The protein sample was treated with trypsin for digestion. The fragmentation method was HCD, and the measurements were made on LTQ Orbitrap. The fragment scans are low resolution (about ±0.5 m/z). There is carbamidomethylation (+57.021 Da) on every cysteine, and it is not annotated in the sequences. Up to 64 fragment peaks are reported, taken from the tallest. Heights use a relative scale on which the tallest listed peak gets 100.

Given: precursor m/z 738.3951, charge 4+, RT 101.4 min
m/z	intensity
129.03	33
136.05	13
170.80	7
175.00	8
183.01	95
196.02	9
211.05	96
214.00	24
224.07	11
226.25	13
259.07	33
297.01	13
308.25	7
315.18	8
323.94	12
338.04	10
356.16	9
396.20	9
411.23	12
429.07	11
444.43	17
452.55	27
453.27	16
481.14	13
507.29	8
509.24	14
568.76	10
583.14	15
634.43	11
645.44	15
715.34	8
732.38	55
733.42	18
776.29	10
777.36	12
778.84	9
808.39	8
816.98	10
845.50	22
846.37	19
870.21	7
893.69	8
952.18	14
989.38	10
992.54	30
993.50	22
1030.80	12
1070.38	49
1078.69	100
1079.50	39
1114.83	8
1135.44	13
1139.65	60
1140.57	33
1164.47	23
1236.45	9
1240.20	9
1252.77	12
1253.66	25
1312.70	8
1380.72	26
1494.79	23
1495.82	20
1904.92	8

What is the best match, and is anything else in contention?
* GGVEEPLLPGVGLTHNQLFFLSYAHVR 99%

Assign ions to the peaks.
immonium Y	136.05
y1	175.00
b3-H2O	196.02
b3	214.00
a4	315.18
y3	411.23
y5	645.44
y6-NH3	715.34
y6	732.38
y6 iso1	733.42
y7	845.50
y23 3+	870.21
y16 2+	952.18
y8	992.54
y8 iso1	993.50
y19 2+	1078.69
y20 2+	1135.44
y9	1139.65
y9 iso1	1140.57
y22 2+	1240.20
y10	1252.77
y11	1380.72
y12	1494.79
y12 iso1	1495.82

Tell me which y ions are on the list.
y1, y3, y5, y6, y7, y8, y9, y10, y11, y12, y16, y19, y20, y22 and y23.

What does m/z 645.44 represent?
m/z 645.44 corresponds to y5, i.e. the last 5 residues (YAHVR), charge 1+.

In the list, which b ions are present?
b3.

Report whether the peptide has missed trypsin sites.
No site was missed.